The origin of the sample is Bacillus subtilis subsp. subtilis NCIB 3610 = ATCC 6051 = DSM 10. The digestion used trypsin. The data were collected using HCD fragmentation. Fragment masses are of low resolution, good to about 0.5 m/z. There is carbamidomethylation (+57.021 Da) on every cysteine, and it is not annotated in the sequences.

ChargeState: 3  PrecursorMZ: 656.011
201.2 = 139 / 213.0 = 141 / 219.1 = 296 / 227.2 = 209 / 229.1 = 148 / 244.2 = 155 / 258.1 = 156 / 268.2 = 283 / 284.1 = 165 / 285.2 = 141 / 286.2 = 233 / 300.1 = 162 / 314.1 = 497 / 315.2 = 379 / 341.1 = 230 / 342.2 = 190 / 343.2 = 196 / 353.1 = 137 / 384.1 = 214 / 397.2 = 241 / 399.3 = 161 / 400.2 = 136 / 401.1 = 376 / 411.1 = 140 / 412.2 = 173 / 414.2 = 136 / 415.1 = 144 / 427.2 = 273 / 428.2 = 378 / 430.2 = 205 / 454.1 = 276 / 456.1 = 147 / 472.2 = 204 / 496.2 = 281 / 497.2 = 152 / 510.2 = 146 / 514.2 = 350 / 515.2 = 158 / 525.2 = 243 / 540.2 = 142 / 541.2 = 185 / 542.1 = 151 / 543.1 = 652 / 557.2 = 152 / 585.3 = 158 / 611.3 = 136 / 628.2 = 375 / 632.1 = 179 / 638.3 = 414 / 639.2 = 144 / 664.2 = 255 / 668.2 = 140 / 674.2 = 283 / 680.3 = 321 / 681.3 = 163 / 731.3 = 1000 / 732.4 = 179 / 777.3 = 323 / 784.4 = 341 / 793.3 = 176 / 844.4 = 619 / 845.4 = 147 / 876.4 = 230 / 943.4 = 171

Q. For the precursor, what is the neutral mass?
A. Evaluating 3 × (m/z − 1.00728) gives 1965.011 Da.

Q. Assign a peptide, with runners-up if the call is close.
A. DMPAVLPEGLVIGCIPER
Confidence in the match: 99%

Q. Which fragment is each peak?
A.
731.3 → y6
844.4 → y7
314.1 → b6(2+)
401.1 → y3
514.2 → y4 or b5
674.2 → y5
496.2 → b5-H2O or y4-H2O
384.1 → y3-NH3
732.4 → y6 iso1
943.4 → y8
557.2 → y10(2+)
456.1 → b9(2+)
845.4 → y7 iso1
415.1 → b4
201.2 → y3(2+)

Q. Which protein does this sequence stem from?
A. Porphobilinogen deaminase (hemC, P16616), residues 83 to 100.

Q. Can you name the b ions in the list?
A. b4, b6 and b9.

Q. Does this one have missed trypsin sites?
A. No.

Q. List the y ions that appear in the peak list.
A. y3, y5, y6, y7, y8 and y10.